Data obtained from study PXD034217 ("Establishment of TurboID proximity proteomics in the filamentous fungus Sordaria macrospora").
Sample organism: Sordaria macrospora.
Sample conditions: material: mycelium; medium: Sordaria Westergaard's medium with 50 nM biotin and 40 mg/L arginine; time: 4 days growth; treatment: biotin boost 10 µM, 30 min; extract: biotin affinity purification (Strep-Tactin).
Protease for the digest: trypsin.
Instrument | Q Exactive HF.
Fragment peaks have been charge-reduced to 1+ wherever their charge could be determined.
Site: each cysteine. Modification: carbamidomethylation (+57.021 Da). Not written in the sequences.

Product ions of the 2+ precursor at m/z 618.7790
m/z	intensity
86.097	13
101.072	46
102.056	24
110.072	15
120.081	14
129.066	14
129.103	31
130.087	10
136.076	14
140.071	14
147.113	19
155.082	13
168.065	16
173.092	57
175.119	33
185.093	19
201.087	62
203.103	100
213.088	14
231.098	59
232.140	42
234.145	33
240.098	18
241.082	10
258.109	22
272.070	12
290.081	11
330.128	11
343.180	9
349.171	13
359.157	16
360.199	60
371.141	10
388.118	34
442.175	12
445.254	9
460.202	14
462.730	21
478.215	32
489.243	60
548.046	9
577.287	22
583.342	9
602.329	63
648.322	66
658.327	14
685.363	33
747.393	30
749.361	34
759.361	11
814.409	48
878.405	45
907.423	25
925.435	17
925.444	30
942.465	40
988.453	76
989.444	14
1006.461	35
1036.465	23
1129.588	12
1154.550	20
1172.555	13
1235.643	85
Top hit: AEECVAVEDSK (probable, 90%)
Mass error: +7.6 ppm | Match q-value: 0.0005 | Protein match: Uncharacterized protein (SMACR_02584, A0A8S8ZY91) | Observed mass: 1235.543 Da | Order taken from the database: A1-E2
Ions assigned:
102.06,imm E
129.10,y(1)-18
130.09,y(1)-17
147.11,y(1)
173.09,a(2)
201.09,b(2)
234.15,y(2)
330.13,b(3)
349.17,y(3)
460.20,y(4)-18
478.22,y(4)
577.29,y(5)
648.32,y(6)
747.39,y(7)
907.42,y(8)
1036.47,y(9)